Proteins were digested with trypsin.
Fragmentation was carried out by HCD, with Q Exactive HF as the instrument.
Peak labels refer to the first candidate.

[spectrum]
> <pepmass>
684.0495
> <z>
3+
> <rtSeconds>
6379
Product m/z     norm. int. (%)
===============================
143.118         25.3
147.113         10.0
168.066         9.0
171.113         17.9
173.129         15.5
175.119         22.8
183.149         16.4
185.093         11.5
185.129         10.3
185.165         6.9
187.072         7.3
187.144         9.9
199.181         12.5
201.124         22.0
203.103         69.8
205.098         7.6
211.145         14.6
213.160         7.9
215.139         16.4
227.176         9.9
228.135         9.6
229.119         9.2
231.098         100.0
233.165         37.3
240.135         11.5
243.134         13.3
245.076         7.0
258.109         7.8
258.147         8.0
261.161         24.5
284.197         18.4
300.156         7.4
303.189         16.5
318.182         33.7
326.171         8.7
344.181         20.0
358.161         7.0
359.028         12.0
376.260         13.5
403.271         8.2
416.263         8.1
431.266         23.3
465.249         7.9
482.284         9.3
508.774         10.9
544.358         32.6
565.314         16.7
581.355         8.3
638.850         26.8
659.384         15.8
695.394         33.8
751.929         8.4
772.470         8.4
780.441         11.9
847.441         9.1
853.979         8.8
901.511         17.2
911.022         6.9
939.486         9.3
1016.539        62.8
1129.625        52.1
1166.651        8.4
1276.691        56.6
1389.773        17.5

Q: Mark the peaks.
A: 143.118 int. GI-28, 171.113 int. GI, 175.119 y1, 185.129 int. IA, 199.181 int. II-28, 201.124 int. ID-28, 203.103 a2, 205.098 int. FG, 215.139 int. EL-28, 227.176 int. II, 229.119 int. ID, 231.098 b2, 233.165 int. LF-28, 243.134 int. EL, 245.076 int. DE, 261.161 int. LF, 284.197 int. GII, 318.182 int. LFG, 326.171 b3-18, 344.181 b3, 358.161 int. IDE, 416.263 y4, 431.266 int. LFGI, 508.774 y9^2, 544.358 y5, 565.314 y10^2, 638.850 y11^2, 659.384 y6, 695.394 y12^2, 751.929 y13^2, 772.470 y7, 780.441 y14^2, 853.979 y15^2, 901.511 y8, 1016.539 y9, 1129.625 y10, 1276.691 y11, 1389.773 y12

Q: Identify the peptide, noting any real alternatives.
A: TELFGIIFIDEIDKIAGR, 99%